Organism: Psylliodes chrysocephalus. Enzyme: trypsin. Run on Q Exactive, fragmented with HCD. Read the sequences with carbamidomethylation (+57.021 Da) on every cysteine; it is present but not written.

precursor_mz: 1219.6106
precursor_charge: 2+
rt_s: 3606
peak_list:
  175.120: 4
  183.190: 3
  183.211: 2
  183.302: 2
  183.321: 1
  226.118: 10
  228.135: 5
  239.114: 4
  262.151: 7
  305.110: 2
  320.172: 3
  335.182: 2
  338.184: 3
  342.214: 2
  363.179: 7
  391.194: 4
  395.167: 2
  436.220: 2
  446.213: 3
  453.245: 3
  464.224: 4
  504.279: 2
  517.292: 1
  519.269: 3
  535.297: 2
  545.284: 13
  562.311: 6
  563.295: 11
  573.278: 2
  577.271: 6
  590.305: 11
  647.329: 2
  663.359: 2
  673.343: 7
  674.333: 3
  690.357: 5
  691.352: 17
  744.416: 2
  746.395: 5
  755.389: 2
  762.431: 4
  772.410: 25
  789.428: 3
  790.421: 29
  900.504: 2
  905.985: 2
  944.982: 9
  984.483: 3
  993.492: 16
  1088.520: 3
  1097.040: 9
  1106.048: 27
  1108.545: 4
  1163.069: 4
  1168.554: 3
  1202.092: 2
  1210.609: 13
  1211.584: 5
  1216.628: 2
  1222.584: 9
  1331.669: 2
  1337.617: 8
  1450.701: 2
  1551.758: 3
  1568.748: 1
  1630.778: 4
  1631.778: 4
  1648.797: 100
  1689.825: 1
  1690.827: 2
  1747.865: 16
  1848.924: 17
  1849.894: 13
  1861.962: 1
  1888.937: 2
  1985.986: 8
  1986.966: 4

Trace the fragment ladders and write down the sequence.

Precursor m/z = 1219.6106, charge = 2+, neutral mass = 2437.207 Da.

Beginning at water plus a proton (19.018), read the y ions from the C-terminus:
y1 175.120: +156.102 = R
y2 262.151: +87.031 = S
y3 391.194: +129.043 = E
y4 577.271: +186.077 = W
y5 690.357: +113.086 = L/I
y6 789.428: +99.071 = V
y? 1222.584: +433.156 = residues left unassigned
y? 1337.617: +115.033 = D
y? 1450.701: +113.084 = L/I
y? 1551.758: +101.057 = T
y? 1648.797: +97.039 = P
y? 1747.865: +99.068 = V
y? 1848.924: +101.059 = T
y? 1985.986: +137.062 = H
Spacing between the final y ion and MH+: 452.23 = residues left unassigned

b series (read from the N-terminus; start 1.007, a proton):
b2 228.135: +227.128 = a gap that fits A + R, or L/I + N, or Q + V (order open)
b4 453.245: +225.110 = a gap that fits P + Q (order open)
b5 590.305: +137.060 = H
b6 691.352: +101.047 = T
b7 790.421: +99.069 = V
b? 1216.628: +426.207 = residues left unassigned
b? 1331.669: +115.041 = D
b? 1861.962: +530.293 = residues left unassigned

b 1331.669 plus y 789.428 differs from the neutral mass plus two protons by 318.12 = residues left unassigned

Putting the steps together: (227.128 Da)(225.110 Da)HTVPTLDD(318.12 Da)VLWESR. This is not a full sequence. L is written for L/I.

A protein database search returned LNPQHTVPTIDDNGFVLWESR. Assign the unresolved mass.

The gap of 227.128 is LN, calculated 227.127.
The gap of 225.110 is PQ, calculated 225.111.
The gap of 318.12 is NGF, calculated 318.133.
Peptide mass: 2437.203 Da (calculated).

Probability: 99%
Fragment ions: y1 at 175.120, PQ internal at 226.118, b2 at 228.135, HT internal at 239.114, y2 at 262.151, HTV-H2O internal at 320.172, HTV internal at 338.184, PQH internal at 363.179, y3 at 391.194, b4-NH3 at 436.220, b4 at 453.245, PQHT internal at 464.224, a5 at 562.311, PQHTV internal at 563.295, b5-NH3 at 573.278, y4 at 577.271, b5 at 590.305, a6 at 663.359, b6-H2O at 673.343, b6-NH3 at 674.333, y5 at 690.357, b6 at 691.352, a7 at 762.431, b7-H2O at 772.410, y6 at 789.428, b7 at 790.421, y17-H2O++ at 984.483, y17++ at 993.492, y19-H2O++ at 1097.040, y19++ at 1106.048, y20++ at 1163.069, p-H2O++ at 1210.609, b11 at 1216.628, y10 at 1222.584, b12 at 1331.669, y11 at 1337.617, y12 at 1450.701, y13 at 1551.758, y14-H2O at 1630.778, b15-H2O at 1631.778, y14 at 1648.797, y15 at 1747.865, y16 at 1848.924, b17 at 1861.962, y17 at 1985.986